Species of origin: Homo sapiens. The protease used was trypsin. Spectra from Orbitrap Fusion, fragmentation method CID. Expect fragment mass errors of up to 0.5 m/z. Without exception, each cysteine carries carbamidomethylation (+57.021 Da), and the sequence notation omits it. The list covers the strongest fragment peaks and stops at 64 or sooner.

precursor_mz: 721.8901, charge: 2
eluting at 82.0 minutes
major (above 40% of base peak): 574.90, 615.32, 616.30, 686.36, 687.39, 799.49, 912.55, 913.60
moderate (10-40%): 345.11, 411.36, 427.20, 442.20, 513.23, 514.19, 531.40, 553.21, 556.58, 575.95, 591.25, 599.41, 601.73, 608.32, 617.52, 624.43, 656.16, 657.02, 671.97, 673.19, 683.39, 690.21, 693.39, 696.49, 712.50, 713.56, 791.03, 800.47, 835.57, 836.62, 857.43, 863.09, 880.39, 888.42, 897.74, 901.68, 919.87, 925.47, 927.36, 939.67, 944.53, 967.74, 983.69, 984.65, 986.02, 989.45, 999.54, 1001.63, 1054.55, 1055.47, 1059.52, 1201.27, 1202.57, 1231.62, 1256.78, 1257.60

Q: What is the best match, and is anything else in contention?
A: SVSDAALLAPEEIK
Estimated probability: 0.99

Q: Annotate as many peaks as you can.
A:
  615.32 y5
  686.36 y6 +A
  799.49 y7 +L
  912.55 y8 +L
  983.69 y9 +A
  1256.78 y12 +SDA
  925.47 b10
  442.20 b5-H2O
  513.23 b6-H2O
  1054.55 b11 or y10
  514.19 b6-H2O 13C
  800.47 y7 13C